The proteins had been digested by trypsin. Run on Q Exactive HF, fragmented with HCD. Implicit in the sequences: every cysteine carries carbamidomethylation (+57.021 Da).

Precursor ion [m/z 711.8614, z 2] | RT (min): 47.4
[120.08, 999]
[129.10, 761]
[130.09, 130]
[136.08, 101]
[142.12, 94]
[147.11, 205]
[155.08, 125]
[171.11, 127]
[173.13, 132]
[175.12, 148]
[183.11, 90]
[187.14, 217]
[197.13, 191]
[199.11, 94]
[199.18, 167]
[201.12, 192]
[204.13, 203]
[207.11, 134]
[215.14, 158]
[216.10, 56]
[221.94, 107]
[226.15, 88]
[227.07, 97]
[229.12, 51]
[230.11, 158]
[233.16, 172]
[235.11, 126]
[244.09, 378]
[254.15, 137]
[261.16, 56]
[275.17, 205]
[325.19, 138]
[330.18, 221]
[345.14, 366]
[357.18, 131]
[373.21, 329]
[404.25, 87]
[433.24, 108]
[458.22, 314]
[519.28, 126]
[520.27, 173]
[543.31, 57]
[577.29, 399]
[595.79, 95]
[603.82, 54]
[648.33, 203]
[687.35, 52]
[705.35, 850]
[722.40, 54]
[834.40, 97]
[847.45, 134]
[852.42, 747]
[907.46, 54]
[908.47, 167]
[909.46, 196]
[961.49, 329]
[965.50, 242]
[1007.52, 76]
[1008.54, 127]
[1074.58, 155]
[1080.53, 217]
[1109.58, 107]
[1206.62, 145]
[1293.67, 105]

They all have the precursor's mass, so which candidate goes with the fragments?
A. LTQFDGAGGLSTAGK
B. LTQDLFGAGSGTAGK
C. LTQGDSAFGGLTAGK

B, peptide LTQDLFGAGSGTAGK.

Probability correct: 99%
Fragment ions:
m/z 120.08: Imm-F
m/z 129.10: y1-H2O
m/z 130.09: y1-NH3
m/z 147.11: y1
m/z 187.14: a2
m/z 197.13: b2-H2O
m/z 204.13: y2
m/z 215.14: b2
m/z 216.10: AGS internal
m/z 229.12: DL internal
m/z 230.11: TQ internal
m/z 233.16: LF-CO internal
m/z 244.09: QD internal
m/z 261.16: LF internal
m/z 275.17: y3
m/z 325.19: b3-H2O
m/z 345.14: TQD internal
m/z 357.18: QDL internal
m/z 433.24: y5
m/z 458.22: b4
m/z 520.27: y6
m/z 577.29: y7
m/z 595.79: y13-H2O++
m/z 648.33: y8
m/z 687.35: y9-H2O
m/z 705.35: y9
m/z 834.40: y10-H2O
m/z 852.42: y10
m/z 965.50: y11
m/z 1080.53: y12
Probable co-eluting peptide: ISFLNSQIDKEK, 2+, precursor 711.38. Ions: b2 201.12, y3 404.25, y4 519.28, y7 847.45, y8 961.49, y9 1074.58